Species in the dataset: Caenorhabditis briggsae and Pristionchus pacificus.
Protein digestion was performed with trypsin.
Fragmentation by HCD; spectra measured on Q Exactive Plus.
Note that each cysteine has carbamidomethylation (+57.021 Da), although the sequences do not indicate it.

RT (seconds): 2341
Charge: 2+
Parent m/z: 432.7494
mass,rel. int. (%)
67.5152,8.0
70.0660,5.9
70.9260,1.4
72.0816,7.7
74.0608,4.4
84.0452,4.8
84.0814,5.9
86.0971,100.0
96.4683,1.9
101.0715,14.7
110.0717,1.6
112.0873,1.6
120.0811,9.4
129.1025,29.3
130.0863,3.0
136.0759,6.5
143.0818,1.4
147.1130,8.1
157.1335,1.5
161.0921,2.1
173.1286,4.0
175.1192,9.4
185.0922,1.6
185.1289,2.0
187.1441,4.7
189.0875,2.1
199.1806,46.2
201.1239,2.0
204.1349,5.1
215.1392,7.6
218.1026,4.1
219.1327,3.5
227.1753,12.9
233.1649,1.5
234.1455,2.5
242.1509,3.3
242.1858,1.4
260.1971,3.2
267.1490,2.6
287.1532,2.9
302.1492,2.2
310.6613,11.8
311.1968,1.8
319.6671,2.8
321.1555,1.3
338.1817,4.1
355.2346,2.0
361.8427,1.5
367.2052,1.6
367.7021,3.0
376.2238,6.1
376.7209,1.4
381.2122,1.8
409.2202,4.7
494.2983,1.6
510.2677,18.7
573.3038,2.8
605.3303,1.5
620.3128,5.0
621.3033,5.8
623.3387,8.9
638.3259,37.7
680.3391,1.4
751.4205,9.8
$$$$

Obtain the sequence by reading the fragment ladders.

A neutral mass of 863.484 Da follows from the precursor at m/z 432.7494 with charge 2+.

y ladder as read from the C-terminus, with water plus a proton (19.018) as the base:
y1 175.1192: +156.1014 = R
y2 338.1817: +163.0625 = Y
y3 409.2202: +71.0385 = A
y4 510.2677: +101.0475 = T
y5 638.3259: +128.0582 = Q
How far from the last y ion to MH+? 226.17 = a mass that would fit L/I + L/I

From a start of one proton (1.007), the b ions read from the N-terminal end:
b2 227.1753: +226.1680 = a mass that would fit L/I + L/I
b3 355.2346: +128.0593 = Q

Combined: <gap 226.1680>QTAYR. These steps give only the mass of each gap.

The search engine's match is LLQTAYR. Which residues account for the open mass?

LL accounts for the 226.1680 gap (calc. 226.168).
Total: 863.487 Da calculated, 863.484 Da from the precursor.

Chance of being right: 99%
Interpreted peaks:
- imm. T, 74.0608
- imm. Q-NH3, 84.0452
- imm. L/I, 86.0971
- imm. Q, 101.0715
- imm. R-NH3, 112.0873
- imm. Y, 136.0759
- y1, 175.1192
- a2, 199.1806
- b2, 227.1753
- int. LQ, 242.1509
- y5-H2O++, 310.6613
- y5++, 319.6671
- y2-NH3, 321.1555
- y2, 338.1817
- b3, 355.2346
- y6-H2O++, 367.2052
- y3, 409.2202
- y4, 510.2677
- y5-H2O, 620.3128
- y5-NH3, 621.3033
- y5, 638.3259